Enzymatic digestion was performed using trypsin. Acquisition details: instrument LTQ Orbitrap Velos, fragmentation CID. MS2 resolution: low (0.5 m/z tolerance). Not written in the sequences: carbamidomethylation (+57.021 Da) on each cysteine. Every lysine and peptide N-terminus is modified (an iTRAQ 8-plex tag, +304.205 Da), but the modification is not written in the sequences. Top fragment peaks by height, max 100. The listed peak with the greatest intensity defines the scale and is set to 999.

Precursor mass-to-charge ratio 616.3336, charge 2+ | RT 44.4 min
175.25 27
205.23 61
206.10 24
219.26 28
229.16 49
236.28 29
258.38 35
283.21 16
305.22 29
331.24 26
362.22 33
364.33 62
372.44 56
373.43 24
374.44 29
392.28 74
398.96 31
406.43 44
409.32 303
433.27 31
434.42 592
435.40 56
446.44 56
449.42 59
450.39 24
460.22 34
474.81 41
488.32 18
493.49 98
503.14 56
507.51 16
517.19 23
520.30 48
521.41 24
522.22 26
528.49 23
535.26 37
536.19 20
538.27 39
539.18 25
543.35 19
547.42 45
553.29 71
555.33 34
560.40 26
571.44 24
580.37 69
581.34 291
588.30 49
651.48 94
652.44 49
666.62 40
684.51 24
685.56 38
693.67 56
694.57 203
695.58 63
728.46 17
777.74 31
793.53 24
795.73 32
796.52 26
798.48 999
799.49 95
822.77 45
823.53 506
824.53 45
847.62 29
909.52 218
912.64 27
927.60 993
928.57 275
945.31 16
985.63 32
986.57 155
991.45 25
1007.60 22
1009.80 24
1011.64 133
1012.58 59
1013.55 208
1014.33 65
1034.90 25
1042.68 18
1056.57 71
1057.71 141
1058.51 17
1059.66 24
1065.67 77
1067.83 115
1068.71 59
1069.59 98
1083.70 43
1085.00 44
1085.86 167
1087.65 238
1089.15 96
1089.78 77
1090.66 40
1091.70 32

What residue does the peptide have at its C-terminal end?
Residue: arginine (R).

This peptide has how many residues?
7 residues.

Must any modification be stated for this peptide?
The answer is no.

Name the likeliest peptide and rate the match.
EFLEYAR
Confidence: 99%
Other possibilities: none

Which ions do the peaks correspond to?
175.25 is y1; 409.32 is y3; 538.27 is y4; 651.48 is y5; 798.48 is y6; 434.42 is b1; 581.34 is b2; 694.57 is b3; 823.53 is b4; 986.57 is b5; 1057.71 is b6; 392.28 is y3-NH3; 520.30 is y4-H2O; 406.43 is a1; 435.40 is b1 M+1; 652.44 is y5 M+1; 695.58 is b3 M+1; 799.49 is y6 M+1; 824.53 is b4 M+1

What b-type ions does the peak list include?
b1, b2, b3, b4, b5 and b6.